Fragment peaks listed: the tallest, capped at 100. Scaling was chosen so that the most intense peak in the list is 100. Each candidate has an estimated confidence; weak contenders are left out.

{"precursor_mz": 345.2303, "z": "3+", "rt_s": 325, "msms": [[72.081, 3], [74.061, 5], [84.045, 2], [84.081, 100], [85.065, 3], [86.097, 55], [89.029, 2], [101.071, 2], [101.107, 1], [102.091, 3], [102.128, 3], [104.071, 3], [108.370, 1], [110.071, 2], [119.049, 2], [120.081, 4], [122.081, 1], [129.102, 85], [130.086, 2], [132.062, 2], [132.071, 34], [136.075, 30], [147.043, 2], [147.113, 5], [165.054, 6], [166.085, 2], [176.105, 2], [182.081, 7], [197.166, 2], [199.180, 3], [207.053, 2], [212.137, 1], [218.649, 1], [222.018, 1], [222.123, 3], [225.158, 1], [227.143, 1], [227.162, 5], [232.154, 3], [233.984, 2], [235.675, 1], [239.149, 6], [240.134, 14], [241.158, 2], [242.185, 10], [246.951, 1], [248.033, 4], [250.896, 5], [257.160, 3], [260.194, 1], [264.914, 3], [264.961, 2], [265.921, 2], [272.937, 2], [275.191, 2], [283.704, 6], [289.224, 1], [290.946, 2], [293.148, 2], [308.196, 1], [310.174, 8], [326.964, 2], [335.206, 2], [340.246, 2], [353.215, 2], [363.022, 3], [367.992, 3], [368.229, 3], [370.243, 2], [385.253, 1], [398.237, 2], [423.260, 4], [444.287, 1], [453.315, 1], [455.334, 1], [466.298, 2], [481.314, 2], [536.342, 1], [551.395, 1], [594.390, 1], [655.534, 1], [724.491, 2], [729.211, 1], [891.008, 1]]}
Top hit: KQKLILKY (confidence 99%)
Formula: C50H88N12O11 | Monoisotopic mass: 1032.6696 Da | Matched intensity: 49% | Backbone bonds with an ion: 6 of 7 | Source protein: E3 ubiquitin-protein ligase makorin-1 (MKRN1, Q9UHC7) | Protein's organism: Homo sapiens | Precursor neutral mass: 1032.669 Da | Order taken from the database: K1-Q2
Peak labels:
| m/z | ion |
|---|---|
| 182.08 | y1 |
| 310.17 | y2 |
| 423.26 | y3 |
| 212.14 | y3^2+ |
| 536.34 | y4 |
| 257.16 | b2 |
| 385.25 | b3 |
| 293.15 | y2-NH3 |
| 239.15 | b2-H2O |
| 240.13 | b2-NH3 |
| 120.08 | b2-H2O^2+ |
| 368.23 | b3-NH3 |
| 481.31 | b4-NH3 |
| 241.16 | b4-NH3^2+ |
| 594.39 | b5-NH3 |
| 101.11 | a1 |
| 370.24 | QKL internal |
| 84.05 | imm Q-NH3 |
| 84.08 | imm K-NH3 |
| 86.10 | imm L/I |
| 101.07 | imm Q |
| 136.08 | imm Y |

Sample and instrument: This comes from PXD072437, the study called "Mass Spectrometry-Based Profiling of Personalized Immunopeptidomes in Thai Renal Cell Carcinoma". The sample originates from Homo sapiens. Experimental condition: material: kidney tumour tissue; clinical group: renal cell carcinoma; extract: HLA class I immunopeptides (W6/32 immunoprecipitation); fraction: 1. No protease was added before measurement. Acquired on Q Exactive HF.